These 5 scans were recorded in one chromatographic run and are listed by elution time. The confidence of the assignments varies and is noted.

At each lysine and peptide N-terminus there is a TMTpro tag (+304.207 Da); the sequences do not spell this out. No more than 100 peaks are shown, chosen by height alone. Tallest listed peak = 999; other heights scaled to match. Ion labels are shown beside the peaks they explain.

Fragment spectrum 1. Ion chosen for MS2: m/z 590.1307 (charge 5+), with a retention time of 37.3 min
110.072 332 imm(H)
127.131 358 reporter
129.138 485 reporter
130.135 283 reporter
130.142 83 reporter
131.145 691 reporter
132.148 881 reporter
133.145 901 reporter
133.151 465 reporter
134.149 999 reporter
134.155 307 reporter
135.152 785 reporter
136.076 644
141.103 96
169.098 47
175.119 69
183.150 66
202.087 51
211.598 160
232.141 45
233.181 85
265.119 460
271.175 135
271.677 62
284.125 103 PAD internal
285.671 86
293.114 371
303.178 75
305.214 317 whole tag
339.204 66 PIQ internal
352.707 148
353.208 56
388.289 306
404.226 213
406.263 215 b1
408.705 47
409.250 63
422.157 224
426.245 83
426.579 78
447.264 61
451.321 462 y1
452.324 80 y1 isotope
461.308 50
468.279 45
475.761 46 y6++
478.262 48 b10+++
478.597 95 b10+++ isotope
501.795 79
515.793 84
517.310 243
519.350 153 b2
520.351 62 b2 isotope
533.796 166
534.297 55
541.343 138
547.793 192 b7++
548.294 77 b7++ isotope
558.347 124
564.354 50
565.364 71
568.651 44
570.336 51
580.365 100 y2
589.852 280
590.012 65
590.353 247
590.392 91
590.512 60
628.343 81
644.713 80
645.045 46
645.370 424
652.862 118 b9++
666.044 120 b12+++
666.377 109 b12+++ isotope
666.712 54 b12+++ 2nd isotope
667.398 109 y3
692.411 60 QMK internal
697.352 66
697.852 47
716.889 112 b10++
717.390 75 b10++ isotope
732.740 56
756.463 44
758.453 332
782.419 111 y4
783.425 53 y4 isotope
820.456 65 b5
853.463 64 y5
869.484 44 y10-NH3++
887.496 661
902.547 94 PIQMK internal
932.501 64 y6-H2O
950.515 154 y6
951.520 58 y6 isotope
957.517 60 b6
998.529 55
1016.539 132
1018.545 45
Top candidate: TLP(+15.99)GMHHPIQMKPADSEK via the M+1 peak (55%) or TLPGM(+15.99)HHPIQMKPADSEK via the M+1 peak (40%)
Same sequence; the site is what is uncertain.

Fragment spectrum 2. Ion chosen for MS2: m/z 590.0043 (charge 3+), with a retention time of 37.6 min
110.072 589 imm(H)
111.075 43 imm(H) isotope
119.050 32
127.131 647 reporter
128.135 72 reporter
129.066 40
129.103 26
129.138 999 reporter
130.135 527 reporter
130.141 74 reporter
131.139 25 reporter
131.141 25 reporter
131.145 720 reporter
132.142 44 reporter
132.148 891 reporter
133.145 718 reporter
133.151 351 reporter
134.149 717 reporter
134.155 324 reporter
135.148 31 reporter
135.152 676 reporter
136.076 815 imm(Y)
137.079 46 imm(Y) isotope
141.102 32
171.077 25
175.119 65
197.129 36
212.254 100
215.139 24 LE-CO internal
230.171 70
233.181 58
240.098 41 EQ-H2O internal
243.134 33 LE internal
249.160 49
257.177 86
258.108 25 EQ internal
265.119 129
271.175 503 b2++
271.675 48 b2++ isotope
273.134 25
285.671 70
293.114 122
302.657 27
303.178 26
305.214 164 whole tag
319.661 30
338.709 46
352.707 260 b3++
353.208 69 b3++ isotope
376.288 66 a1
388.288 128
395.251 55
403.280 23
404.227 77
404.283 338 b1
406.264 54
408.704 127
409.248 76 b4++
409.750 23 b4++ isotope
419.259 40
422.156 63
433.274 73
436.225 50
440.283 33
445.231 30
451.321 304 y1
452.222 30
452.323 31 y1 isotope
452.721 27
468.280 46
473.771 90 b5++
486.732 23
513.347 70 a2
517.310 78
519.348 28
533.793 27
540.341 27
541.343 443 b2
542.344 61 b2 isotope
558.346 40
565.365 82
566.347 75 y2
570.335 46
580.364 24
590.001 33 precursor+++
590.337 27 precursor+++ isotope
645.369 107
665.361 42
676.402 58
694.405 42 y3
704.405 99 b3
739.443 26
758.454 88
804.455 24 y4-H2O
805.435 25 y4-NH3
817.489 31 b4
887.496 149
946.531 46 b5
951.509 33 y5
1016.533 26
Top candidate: VHYLEQQN(+0.98)K (65%) or VHYLEQQ(+0.98)NK (20%) or VHYLEQ(+0.98)QNK (10%)
Same sequence; the site is what is uncertain.

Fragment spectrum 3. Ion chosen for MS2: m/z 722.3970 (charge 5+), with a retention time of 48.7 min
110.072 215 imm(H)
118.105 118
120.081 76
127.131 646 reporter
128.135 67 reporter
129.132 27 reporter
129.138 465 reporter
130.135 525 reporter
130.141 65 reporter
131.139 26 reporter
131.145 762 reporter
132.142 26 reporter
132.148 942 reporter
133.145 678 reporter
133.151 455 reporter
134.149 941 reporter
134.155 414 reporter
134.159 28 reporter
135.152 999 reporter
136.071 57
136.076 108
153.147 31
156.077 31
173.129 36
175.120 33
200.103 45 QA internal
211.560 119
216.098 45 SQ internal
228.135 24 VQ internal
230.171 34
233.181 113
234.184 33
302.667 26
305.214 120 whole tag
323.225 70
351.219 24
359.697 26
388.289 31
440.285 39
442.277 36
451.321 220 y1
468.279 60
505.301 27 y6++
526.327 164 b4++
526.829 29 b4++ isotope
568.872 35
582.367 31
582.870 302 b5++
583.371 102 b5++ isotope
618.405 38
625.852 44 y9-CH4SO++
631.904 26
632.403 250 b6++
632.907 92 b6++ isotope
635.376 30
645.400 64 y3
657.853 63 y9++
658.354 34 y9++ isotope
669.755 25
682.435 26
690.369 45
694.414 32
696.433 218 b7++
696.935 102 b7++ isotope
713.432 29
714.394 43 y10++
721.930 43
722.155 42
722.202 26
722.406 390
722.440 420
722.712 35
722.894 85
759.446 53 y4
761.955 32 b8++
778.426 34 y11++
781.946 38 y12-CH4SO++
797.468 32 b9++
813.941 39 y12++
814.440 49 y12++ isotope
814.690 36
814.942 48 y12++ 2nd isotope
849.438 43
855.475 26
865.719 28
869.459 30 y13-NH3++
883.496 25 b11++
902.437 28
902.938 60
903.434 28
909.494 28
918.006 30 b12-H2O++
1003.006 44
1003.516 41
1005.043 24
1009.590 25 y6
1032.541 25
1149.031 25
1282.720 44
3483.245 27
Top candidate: KENALVQMADGSQAQLAM(+15.99)SHLNGHK via the M+1 peak (98%)

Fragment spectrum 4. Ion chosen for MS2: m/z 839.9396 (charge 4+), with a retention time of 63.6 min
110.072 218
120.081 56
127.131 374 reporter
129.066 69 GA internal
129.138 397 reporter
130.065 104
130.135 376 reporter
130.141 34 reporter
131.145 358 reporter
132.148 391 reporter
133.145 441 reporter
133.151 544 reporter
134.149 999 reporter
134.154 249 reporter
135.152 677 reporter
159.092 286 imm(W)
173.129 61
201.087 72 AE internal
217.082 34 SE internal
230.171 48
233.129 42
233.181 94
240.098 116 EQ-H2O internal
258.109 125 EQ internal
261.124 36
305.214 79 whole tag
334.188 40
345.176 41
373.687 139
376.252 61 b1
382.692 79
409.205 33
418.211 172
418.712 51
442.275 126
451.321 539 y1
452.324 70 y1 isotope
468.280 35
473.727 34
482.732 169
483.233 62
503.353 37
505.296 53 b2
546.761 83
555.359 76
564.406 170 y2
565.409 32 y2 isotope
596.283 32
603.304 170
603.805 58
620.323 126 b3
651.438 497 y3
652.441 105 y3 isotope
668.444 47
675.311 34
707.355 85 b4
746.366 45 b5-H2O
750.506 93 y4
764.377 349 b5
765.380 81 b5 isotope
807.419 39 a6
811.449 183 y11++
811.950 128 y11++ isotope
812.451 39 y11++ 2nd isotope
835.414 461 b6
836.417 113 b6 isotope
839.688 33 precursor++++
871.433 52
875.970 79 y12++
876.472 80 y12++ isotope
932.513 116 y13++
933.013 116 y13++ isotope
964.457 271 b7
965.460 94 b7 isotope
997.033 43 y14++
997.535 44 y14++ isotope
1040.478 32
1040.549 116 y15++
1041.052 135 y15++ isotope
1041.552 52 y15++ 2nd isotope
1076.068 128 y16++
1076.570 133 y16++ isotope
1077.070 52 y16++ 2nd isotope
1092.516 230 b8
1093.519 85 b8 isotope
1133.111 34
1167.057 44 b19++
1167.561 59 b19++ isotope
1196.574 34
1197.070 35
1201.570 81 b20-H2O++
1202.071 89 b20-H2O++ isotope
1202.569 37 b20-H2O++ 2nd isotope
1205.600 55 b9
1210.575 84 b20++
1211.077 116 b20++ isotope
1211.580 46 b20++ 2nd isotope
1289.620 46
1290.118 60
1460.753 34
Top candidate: AEDSGAEQLASEIEPSREESWVSIK via the M+1 peak (99%)

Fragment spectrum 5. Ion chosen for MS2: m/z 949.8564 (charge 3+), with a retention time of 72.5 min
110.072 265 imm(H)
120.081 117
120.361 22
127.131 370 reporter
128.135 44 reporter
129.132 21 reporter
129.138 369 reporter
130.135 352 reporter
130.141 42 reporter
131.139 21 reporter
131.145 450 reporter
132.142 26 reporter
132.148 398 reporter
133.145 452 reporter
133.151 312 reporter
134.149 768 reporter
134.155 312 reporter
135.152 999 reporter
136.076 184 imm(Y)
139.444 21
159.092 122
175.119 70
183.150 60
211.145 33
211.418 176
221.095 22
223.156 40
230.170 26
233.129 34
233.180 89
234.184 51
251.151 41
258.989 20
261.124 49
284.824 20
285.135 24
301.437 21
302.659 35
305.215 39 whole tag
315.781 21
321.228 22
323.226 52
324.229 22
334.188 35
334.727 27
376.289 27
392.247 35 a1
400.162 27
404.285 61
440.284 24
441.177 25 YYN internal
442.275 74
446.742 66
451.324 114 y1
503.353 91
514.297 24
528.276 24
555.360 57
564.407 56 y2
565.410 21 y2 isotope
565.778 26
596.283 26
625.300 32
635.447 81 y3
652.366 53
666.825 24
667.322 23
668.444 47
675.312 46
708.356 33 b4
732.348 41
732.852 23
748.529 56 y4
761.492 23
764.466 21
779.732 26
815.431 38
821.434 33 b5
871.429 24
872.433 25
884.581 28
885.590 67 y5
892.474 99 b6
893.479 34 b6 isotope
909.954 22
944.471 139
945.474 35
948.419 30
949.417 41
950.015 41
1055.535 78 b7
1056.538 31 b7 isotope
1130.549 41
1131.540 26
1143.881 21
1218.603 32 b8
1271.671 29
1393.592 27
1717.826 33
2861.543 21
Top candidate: DSNSLAYYNMASGAVIHLALK via the M+1 peak (99%)

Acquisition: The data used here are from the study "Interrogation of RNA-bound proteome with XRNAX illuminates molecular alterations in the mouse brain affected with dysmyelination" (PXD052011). Taxon: Mus musculus. Experimental condition: material: whole brain. The enzyme used for digestion was trypsin. Peptides were fragmented with HCD and the spectra were recorded on Q Exactive HF-X.